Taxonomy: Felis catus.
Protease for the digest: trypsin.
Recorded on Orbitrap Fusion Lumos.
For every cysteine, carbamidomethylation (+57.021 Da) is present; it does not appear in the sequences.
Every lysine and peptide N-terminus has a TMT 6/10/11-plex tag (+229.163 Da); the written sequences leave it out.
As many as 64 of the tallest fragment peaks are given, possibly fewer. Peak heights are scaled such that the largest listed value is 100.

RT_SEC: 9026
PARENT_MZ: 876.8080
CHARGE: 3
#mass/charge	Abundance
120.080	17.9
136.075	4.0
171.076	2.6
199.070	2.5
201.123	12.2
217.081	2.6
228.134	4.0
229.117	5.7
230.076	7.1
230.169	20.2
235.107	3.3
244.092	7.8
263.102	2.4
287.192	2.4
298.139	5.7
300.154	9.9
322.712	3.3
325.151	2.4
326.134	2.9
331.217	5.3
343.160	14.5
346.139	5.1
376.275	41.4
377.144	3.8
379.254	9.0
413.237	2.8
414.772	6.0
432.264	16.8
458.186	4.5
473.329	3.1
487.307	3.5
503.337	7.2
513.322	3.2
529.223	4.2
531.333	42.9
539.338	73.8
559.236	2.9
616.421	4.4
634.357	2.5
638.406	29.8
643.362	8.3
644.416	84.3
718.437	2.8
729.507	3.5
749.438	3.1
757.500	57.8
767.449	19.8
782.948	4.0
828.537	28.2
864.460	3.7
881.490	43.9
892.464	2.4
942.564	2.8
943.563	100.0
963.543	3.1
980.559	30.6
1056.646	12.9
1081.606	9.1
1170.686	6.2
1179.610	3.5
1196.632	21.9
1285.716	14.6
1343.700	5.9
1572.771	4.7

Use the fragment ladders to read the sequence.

Given a precursor m/z of 876.8080 and a charge of 3+, the neutral mass equals 2627.402 Da.

In the y series, reading runs from the C-terminus and begins at water plus a proton (19.018):
y1 376.275: +357.257 = K(+229.16)
y2 539.338: +163.063 = Y
y3 638.406: +99.068 = V
y4 767.449: +129.043 = E
y5 881.490: +114.041 = N
y6 980.559: +99.069 = V
y7 1081.606: +101.047 = T
y8 1196.632: +115.026 = possibly D
y9 1343.700: +147.068 = F
y11 1572.771: +229.071 = a gap that may be D + N (this step gives no order)
The whole peptide (MH+) lies 1055.64 above the last y ion, matching a gap of unknown composition

Reading from the N-terminal end, the b series starts at a proton (1.007):
b1 331.217: +330.210 = T with the terminal +229.16
b2 432.264: +101.047 = T
b3 531.333: +99.069 = V
b4 644.416: +113.083 = L/I
b5 757.500: +113.084 = L/I
b6 828.537: +71.037 = A
b7 943.563: +115.026 = D
b8 1056.646: +113.083 = L/I
b9 1170.686: +114.040 = N
b10 1285.716: +115.030 = D

Result: TTVLLADLNDF(115.026 Da)TVNEVYK, incomplete where a mass is shown. Leu and Ile weigh the same, so both are written L.

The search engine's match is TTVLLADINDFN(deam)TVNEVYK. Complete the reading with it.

Gap 115.026 -> N(deam) (115.027)
Total: 2627.410 Da calculated, 2627.402 Da from the precursor.

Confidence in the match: very strong
Assigned peaks: Imm-F = 120.080 | Imm-Y = 136.075 | int. N(deam)T-H2O = 199.070 | int. TV = 201.123 | int. N(deam)T = 217.081 | int. IN = 228.134 | int. DI = 229.117 | int. ND = 230.076 | tag ion = 230.169 | int. DF-CO = 235.107 | int. NE = 244.092 | int. DF = 263.102 | int. LAD = 300.154 | b1 = 331.217 | int. DIN = 343.160 | y1 = 376.275 | int. NDF = 377.144 | int. LLAD = 413.237 | b2 = 432.264 | int. DIND = 458.186 | a3 = 503.337 | b3-H2O = 513.322 | b3 = 531.333 | y2 = 539.338 | a4 = 616.421 | y3 = 638.406 | b4 = 644.416 | a5 = 729.507 | y4-H2O = 749.438 | b5 = 757.500 | y4 = 767.449 | b6 = 828.537 | y5-NH3 = 864.460 | y5 = 881.490 | b7 = 943.563 | y6 = 980.559 | b8 = 1056.646 | y7 = 1081.606 | b9 = 1170.686 | y8-NH3 = 1179.610 | y8 = 1196.632 | b10 = 1285.716 | y9 = 1343.700 | y11 = 1572.771